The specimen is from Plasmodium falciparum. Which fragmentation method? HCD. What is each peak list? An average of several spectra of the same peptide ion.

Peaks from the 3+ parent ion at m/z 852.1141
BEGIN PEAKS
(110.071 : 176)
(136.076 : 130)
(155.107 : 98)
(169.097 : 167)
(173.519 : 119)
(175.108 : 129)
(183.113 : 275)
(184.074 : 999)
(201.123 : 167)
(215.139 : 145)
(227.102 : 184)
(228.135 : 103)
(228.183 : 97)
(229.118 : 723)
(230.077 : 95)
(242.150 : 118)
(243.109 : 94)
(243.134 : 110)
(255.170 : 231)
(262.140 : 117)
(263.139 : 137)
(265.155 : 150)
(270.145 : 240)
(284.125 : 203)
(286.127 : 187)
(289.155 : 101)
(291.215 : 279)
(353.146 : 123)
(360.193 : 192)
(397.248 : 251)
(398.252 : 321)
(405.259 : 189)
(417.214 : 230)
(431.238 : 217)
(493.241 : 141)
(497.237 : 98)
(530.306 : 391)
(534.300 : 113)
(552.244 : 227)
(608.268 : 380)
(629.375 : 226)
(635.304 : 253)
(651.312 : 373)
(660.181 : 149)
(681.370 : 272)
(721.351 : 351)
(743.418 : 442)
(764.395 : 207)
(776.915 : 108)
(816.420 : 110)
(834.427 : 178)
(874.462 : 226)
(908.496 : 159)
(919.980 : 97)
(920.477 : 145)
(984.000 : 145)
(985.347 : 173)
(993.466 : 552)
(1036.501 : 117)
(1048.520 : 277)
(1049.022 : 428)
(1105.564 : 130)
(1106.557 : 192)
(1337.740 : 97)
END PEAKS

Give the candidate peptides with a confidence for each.
[+144.1021]-YEDVINDIIEGLQNIFENK[+144.1021]
Reliability: 0.99

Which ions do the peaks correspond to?
y(1) (291.215), y(2) (405.259), y(3) (534.300), y(4) (681.370), y(6) (908.496), b(3) (552.244), b(4) (651.312), b(5) (764.395), b(7) (993.466), b(8) (1106.557), imm(Y) (136.076)

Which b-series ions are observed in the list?
b3, b4, b5, b7 and b8.